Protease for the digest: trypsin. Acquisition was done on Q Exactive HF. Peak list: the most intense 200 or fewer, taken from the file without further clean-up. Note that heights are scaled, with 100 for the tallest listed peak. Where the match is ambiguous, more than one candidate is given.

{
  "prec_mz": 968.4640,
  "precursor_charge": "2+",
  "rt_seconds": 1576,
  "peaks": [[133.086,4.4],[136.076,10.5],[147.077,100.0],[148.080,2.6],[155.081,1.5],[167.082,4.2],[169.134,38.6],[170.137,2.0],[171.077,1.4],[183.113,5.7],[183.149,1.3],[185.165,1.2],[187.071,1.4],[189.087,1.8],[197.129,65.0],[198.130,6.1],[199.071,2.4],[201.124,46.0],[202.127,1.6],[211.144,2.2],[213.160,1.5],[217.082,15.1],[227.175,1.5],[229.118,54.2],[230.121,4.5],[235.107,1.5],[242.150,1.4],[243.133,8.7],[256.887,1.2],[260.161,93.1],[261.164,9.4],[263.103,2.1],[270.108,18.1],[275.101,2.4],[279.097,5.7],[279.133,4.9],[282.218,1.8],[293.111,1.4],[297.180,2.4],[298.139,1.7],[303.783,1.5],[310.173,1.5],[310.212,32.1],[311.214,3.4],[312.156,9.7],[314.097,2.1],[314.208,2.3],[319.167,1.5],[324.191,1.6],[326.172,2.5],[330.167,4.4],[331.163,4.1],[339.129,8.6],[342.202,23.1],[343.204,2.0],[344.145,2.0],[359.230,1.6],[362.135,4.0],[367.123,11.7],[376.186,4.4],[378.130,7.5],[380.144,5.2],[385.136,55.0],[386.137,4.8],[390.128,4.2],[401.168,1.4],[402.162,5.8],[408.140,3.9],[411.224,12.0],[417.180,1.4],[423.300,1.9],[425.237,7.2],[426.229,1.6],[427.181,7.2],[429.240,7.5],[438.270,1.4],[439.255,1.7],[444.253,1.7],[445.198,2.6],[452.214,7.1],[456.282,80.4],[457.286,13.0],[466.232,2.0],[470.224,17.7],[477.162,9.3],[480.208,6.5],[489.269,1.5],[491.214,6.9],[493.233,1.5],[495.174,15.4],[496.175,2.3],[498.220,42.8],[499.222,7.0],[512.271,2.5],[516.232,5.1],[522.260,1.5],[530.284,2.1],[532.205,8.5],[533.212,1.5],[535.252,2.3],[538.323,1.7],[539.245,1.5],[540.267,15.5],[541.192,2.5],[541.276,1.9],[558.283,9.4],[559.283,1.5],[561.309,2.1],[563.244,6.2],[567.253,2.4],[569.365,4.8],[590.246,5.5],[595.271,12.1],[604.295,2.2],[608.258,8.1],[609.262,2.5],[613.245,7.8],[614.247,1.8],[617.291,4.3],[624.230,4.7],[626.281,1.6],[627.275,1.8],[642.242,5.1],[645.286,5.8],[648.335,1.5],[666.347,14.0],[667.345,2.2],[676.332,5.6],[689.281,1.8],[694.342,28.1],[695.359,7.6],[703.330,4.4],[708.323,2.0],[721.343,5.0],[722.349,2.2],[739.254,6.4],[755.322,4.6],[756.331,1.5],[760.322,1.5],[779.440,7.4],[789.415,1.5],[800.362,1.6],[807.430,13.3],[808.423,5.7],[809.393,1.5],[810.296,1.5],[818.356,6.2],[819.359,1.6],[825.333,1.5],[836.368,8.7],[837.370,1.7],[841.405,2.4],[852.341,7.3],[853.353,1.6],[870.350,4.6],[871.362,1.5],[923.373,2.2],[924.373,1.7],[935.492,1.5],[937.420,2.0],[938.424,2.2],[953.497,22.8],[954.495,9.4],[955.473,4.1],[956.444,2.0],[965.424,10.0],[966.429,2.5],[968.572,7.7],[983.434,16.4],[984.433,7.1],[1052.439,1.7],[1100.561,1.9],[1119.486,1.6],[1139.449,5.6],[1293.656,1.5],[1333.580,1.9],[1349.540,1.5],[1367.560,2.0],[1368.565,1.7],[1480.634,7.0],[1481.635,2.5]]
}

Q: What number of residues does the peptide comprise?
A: 17 amino acid residues.

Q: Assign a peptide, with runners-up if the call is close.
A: DLLSEYDFPGDDLPVIQ [very high, 99%]

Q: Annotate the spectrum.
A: imm(Y) 136.076, y1 147.077, y1 M+1 148.080, int. PG 155.081, int. PV-CO 169.134, int. PV-CO M+1 170.137, int. LP-CO 183.149, int. VI-CO 185.165, int. SE-CO 189.087, int. PV 197.129, int. PV M+1 198.130, int. SE-H2O 199.071, a2 201.124, a2 M+1 202.127, int. LP 211.144, int. VI 213.160, int. SE 217.082, int. LL 227.175, b2 229.118, b2 M+1 230.121, int. DF-CO 235.107, y2-H2O 242.150, y2-NH3 243.133, y2 260.161, y2 M+1 261.164, int. DF 263.103, int. PGD 270.108, int. EY-H2O 275.101, int. YD 279.097, int. EY 293.111, int. LPV 310.212, int. LPV M+1 311.214, int. LSE-H2O 312.156, a3 314.208, b3-H2O 324.191, int. DLP 326.172, int. LSE 330.167, b3 342.202, b3 M+1 343.204, int. DDL 344.145, y3 359.230, int. SEY-H2O 362.135, int. SEY 380.144, int. PGDD 385.136, int. PGDD M+1 386.137, int. EYD-H2O 390.128, int. GDDL 401.168, int. EYD 408.140, b4-H2O 411.224, int. DFPG 417.180, int. LPVI 423.300, int. DLPV 425.237, b4 429.240, y4-H2O 438.270, y4-NH3 439.255, y4 456.282, y4 M+1 457.286, int. LSEY 493.233, int. SEYD 495.174, int. SEYD M+1 496.175, int. PGDDL 498.220, int. PGDDL M+1 499.222, a5 530.284, b5-H2O 540.267, b5 558.283, b5 M+1 559.283, y5 569.365, int. PGDDLP 595.271, b6-H2O 703.330, b6 721.343, b6 M+1 722.349, b7-H2O 818.356, b7-H2O M+1 819.359, b7 836.368, b7 M+1 837.370, y9-H2O 935.492, y9 953.497, y9 M+1 954.495, b8-H2O 965.424, b8-H2O M+1 966.429, b8 983.434, b8 M+1 984.433, y10 1100.561, b10-H2O 1119.486, b12-H2O 1349.540, b12 1367.560, b12 M+1 1368.565, b13 1480.634, b13 M+1 1481.635

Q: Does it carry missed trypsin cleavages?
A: Zero missed sites.

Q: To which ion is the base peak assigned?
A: That's y1 at m/z 147.077, in other words the last residue (Q), charge 1+.

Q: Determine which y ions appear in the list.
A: y1, y2, y3, y4, y5, y9 and y10.

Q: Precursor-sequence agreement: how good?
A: theoretical_mz=968.4647; error=-0.8 ppm.